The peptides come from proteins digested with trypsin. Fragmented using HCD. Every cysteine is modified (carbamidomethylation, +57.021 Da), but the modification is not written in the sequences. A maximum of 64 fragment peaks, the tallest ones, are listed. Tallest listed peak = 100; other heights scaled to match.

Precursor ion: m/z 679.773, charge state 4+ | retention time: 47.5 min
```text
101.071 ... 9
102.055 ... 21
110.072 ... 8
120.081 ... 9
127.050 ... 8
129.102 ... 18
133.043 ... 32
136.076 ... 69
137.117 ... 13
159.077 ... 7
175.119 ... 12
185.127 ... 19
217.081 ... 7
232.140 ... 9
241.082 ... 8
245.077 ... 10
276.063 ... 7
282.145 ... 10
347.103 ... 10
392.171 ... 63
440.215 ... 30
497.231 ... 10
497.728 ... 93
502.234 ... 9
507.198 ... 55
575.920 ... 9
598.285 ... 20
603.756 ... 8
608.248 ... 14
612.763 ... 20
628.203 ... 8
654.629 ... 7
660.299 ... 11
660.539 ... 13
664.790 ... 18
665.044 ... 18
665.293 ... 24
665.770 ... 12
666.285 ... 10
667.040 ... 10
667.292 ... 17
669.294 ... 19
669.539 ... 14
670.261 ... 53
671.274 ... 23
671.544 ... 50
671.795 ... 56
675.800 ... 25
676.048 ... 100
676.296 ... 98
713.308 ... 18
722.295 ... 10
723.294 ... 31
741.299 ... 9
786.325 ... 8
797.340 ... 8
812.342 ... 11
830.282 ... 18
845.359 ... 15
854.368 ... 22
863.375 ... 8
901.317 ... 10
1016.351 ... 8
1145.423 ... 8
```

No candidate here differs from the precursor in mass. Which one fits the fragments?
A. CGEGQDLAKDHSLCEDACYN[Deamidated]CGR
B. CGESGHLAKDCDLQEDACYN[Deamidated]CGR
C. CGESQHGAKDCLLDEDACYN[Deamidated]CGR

B

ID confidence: 99%
Peak annotations:
101.071	immonium Q
102.055	immonium E
110.072	immonium H
133.043	a1
136.076	immonium Y
175.119	y1
232.140	y2
347.103	b3
392.171	y3
507.198	y4
608.248	b11²⁺
628.203	b6
665.770	b12²⁺
670.261	y5
713.308	b13-H2O²⁺
722.295	b13²⁺
723.294	b7-H2O
741.299	b7
786.325	b14²⁺
812.342	b8
830.282	y6
901.317	y7
1016.351	y8